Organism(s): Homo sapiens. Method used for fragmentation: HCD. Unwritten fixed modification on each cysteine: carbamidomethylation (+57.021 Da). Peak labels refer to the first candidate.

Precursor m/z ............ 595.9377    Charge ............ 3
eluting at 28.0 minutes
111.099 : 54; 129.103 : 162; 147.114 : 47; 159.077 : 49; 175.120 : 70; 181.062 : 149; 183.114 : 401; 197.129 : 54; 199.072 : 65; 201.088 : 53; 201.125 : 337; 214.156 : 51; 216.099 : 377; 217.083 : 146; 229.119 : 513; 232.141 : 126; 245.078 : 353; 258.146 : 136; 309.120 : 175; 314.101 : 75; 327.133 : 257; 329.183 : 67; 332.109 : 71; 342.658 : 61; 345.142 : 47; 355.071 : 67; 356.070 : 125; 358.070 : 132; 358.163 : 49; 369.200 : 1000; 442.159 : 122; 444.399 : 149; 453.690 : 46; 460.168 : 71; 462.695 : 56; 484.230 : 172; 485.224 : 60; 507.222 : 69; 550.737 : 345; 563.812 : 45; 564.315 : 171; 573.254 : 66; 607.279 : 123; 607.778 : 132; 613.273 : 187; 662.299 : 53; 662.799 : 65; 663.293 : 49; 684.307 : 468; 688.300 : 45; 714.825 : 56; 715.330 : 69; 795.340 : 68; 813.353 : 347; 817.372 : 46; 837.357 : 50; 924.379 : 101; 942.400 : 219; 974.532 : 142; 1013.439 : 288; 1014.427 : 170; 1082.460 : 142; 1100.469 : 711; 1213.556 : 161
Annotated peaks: 175.120 = y(1) +R, 232.141 = y(2) +G, 369.200 = y(3) +H, 484.230 = y(4) +D, 613.273 = y(5) +E, 684.307 = y(6) +A, 342.658 = y(6)^2, 813.353 = y(7) +E, 942.400 = y(8) +E, 1013.439 = y(9) +A, 507.222 = y(9)^2, 1100.469 = y(10) +S, 550.737 = y(10)^2, 1213.556 = y(11) +I, 607.279 = y(11)^2, 714.825 = y(13)^2 +SQ, 229.119 = b(2) +ID, 358.163 = b(3) +E, 573.254 = b(5) +SQ, 795.340 = y(7)-H2O, 924.379 = y(8)-H2O, 462.695 = y(8)-H2O^2, 1082.460 = y(10)-H2O, 662.299 = y(12)-H2O^2, 662.799 = y(12)-NH3^2, 201.125 = a(2), 159.077 = int SA, 199.072 = int ES-H2O, 201.088 = int AE, 216.099 = int SQ, 217.083 = int ES, 245.078 = int DE, 314.101 = int DES-H2O, 327.133 = int ESQ-H2O, 329.183 = int SQI, 332.109 = int DES, 345.142 = int ESQ, 460.168 = int DESQ, 607.778 = y(11)^2 isotope, 715.330 = y(13)^2 isotope
Proposed sequence: IDESQISAEEAEDHGR [very high, 99%]
Modified residues: none
Elemental formula: C71H112N22O32
Organism: Homo sapiens
Residues whose order the peaks leave open: I1-D2, S4-Q5